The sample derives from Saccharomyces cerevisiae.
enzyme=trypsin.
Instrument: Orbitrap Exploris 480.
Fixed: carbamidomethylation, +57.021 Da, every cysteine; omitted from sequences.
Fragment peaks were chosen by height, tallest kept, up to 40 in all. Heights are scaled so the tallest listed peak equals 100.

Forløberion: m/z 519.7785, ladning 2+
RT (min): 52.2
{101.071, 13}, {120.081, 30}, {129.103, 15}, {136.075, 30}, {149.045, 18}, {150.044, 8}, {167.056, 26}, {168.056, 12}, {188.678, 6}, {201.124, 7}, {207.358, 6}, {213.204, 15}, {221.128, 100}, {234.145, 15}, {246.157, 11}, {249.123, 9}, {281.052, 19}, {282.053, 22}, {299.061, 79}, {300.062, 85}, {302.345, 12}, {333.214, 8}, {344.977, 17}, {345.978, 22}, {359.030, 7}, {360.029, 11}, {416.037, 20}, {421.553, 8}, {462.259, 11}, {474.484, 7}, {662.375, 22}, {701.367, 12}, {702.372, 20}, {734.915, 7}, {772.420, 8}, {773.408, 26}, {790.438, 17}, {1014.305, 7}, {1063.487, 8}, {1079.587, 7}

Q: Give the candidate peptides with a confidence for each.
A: {"TFQSIEVSK": "99%"}

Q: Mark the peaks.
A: 234.15 = y2 +SK | 333.21 = y3 +V | 462.26 = y4 +E | 662.38 = y6 +SI | 790.44 = y7 +Q | 249.12 = b2 +TF | 129.10 = y1-H2O | 772.42 = y7-H2O | 773.41 = y7-NH3 | 221.13 = a2 | 101.07 = Imm-Q | 120.08 = Imm-F

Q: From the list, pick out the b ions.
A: b2.

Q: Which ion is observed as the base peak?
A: m/z 221.128 = a2; the first 2 residues (TF), charge 1+, minus CO.

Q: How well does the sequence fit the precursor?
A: Error in ppm: +3.0 (calculated m/z 519.7769).